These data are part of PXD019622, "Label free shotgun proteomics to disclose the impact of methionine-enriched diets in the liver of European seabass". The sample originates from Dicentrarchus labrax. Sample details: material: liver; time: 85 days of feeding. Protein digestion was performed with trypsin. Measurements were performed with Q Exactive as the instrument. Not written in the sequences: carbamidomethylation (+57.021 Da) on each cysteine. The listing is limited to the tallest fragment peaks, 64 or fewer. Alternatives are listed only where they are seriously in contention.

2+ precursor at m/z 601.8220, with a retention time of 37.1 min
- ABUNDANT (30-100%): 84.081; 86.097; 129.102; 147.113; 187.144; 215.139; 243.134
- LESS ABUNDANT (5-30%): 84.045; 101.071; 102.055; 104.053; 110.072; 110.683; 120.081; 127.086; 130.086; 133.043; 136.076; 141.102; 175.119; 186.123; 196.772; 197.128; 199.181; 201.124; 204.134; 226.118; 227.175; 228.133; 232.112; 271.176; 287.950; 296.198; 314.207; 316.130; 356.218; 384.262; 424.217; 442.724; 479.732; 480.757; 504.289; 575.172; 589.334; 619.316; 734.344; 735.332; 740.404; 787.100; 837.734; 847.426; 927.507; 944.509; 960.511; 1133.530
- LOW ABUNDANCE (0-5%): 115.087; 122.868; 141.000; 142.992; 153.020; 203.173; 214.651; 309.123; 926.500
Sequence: LELLDDNSRK (99%)
Formula: C50H87N15O19
Mass error: -0.7 ppm
Backbone bonds with an ion: 6 of 9
Fragment annotation: imm(E-H2O) = 84.05, imm(K-NH3) = 84.08, imm(L/I) = 86.10, imm(E) = 102.06, y_1-H2O = 129.10, y_1-NH3 = 130.09, y_1 = 147.11, a_2 = 215.14, b_2 = 243.13, b_3 = 356.22, y_7++ = 424.22, y_8++ = 480.76, y_4 = 504.29, y_5 = 619.32, y_6 = 734.34, y_7 = 847.43, y_8 = 960.51